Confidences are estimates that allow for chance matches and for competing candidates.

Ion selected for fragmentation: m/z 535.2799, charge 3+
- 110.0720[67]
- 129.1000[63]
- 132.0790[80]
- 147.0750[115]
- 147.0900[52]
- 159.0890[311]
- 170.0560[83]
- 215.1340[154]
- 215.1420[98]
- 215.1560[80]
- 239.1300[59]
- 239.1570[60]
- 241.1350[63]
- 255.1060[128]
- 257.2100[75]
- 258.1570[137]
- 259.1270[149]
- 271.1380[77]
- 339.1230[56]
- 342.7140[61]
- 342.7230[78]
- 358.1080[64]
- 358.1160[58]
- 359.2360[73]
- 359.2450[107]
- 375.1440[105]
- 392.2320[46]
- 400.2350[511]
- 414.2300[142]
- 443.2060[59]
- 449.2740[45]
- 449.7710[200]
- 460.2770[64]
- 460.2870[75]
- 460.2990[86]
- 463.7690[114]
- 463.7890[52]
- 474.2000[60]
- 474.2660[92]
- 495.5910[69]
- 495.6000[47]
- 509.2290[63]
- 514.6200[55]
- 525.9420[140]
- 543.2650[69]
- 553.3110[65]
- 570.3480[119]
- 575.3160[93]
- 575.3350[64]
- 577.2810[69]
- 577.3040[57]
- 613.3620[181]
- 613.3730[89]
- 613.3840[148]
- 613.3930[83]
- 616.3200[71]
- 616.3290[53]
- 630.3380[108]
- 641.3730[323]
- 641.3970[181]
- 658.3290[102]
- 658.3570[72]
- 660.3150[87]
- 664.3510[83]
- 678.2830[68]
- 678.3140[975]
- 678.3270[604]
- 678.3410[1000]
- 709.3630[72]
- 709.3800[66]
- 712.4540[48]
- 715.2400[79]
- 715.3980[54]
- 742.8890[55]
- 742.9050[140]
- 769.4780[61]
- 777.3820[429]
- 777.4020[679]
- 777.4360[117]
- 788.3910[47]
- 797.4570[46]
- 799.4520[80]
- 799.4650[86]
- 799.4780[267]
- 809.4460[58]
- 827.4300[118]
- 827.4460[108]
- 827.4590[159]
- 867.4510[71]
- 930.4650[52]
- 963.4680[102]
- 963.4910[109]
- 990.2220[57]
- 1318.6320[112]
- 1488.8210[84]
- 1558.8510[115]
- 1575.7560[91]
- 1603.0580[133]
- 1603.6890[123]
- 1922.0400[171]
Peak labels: 460.29 = y4, 575.32 = y5, 678.33 = y6, 777.40 = y7, 963.47 = y8, 1488.82 = y13, 400.24 = b3, 641.37 = b6, 827.45 = b7, 414.23 = b7^2, 463.77 = b8^2, 742.89 = b13^2, 660.32 = y6-H2O, 658.36 = y12-NH3^2, 255.11 = b2-NH3, 553.31 = b5-NH3, 809.45 = b7-H2O, 375.14 = internal CDR, 159.09 = imm. W
What it could be:
* DRKLGAWVCDRLAT: firm, 99%
PTMs: none; Share of listed intensity explained: 28%; Bond coverage: 8 of 13; Protein: Low affinity immunoglobulin epsilon Fc receptor (FCER2, P06734); Protein positions: 274-287; Organism: Homo sapiens; Neutral mass: 1602.818 Da

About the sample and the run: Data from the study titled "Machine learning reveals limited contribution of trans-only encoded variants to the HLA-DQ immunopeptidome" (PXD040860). Taxonomy: Homo sapiens. Recorded for this sample: run type: fraction series; strain: IHW09004; material: HLA-homozygous B lymphoblastoid cells; medium: RPMI with 15% fetal bovine serum and sodium pyruvate; extract: HLA-DQ-bound peptides (SPVL3 antibody affinity eluate); fraction: RP-HPLC fraction 21. Was there a digestion step? No, the peptides were measured without protease treatment. Tandem mass spectra were obtained on TripleTOF 5600.